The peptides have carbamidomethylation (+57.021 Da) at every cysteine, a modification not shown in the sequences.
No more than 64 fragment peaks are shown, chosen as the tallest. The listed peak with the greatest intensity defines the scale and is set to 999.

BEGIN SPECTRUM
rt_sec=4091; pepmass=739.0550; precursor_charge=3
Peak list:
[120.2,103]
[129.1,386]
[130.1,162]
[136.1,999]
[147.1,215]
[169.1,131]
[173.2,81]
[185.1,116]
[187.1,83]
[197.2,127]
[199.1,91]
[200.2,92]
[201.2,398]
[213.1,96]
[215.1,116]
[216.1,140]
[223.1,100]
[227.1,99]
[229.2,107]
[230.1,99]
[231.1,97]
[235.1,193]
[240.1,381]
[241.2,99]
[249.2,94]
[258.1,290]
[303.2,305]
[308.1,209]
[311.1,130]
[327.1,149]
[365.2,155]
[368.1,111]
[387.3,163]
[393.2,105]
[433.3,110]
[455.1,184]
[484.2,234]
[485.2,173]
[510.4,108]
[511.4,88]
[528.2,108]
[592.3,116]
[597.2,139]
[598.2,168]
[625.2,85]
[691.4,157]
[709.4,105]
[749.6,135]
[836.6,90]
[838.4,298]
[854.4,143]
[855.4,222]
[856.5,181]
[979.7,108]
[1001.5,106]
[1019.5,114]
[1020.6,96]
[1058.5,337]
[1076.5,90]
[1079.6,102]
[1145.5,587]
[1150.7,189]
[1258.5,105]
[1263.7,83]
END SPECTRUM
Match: EQFLAEPHIAALSVYAGDKR
Conf.: 0.90
Mods: none | Explained intensity: 28% | Backbone bonds with an ion: 7 of 19 | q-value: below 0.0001
Assigned peaks: 303.2 -> y2+ +KR | 709.4 -> y6+ | 1079.6 -> y10+ | 1150.7 -> y11+ +A | 1263.7 -> y12+ +I | 749.6 -> y14++ +PH | 979.7 -> y18++ | 258.1 -> b2+ +EQ | 691.4 -> y6-H2O+ | 240.1 -> b2-H2O+ | 387.3 -> b3-H2O+ | 120.2 -> Imm-F | 136.1 -> Imm-Y

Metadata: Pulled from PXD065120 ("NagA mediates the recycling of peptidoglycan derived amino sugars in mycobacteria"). Sampled organism(s): Mycolicibacterium smegmatis. Conditions of this sample: material: whole cells; medium: Middlebrook 7H9; time: mid-exponential phase (OD600 0.8); genotype: nagA deletion mutant. Digestion protease: trypsin. Instrument used: Orbitrap Fusion. MS2 resolution: low (0.5 m/z tolerance).